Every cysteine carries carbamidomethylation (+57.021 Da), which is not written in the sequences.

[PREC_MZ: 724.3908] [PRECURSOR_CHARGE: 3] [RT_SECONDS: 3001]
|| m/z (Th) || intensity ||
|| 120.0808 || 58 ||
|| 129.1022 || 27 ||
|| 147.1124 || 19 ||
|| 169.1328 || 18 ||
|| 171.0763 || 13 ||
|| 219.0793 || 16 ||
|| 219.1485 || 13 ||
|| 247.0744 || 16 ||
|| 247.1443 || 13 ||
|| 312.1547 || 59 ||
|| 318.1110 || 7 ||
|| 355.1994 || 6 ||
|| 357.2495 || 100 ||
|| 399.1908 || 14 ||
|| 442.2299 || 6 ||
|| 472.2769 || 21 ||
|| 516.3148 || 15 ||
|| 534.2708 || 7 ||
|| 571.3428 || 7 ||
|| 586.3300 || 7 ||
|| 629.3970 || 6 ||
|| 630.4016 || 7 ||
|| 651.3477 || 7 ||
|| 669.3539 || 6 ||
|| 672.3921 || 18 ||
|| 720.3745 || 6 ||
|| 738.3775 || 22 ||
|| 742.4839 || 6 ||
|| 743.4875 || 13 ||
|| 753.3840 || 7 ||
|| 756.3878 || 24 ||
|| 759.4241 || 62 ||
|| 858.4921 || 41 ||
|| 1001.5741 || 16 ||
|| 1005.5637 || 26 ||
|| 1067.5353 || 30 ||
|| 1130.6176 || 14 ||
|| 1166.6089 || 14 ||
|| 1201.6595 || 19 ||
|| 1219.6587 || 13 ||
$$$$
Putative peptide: EGKPSGLSPVDVFVSTVDPLK
Probability: 99%
Molecular formula: C98H159N23O32
Monoisotopic mass: 2170.1522 Da
Intensity explained: 75%
Bond coverage: 12 of 20
Measured neutral mass: 2170.151 Da
Order not fixed by the main ion series: E1-L7, P9-V10, P19-L20
Labelled peaks:
ion	m/z
y1	147.11
y3	357.25
y4	472.28
y5	571.34
y6	672.39
y7	759.42
y8	858.49
y9	1005.56
y11	1219.66
b7	669.35
b8	756.39
b11	1067.54
b11 2+	534.27
b12	1166.61
y1-H2O	129.10
b7-H2O	651.35
b8-H2O	738.38
int VF-CO	219.15
int VF	247.14
int PVD	312.15
int PSGL	355.20
int PSGLS	442.23
Imm-F	120.08

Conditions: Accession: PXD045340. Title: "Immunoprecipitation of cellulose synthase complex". The biological material was derived from Arabidopsis thaliana. Conditions of this sample: material: seedlings; genotype: expressing LTi6b-GFP; treatment: control bait LTi6b-GFP; time: 10 days old; extract: GFP-Trap immunoprecipitation, on-bead trypsin digest. Cleaved with trypsin. Fragmentation: HCD; instrument: Q Exactive.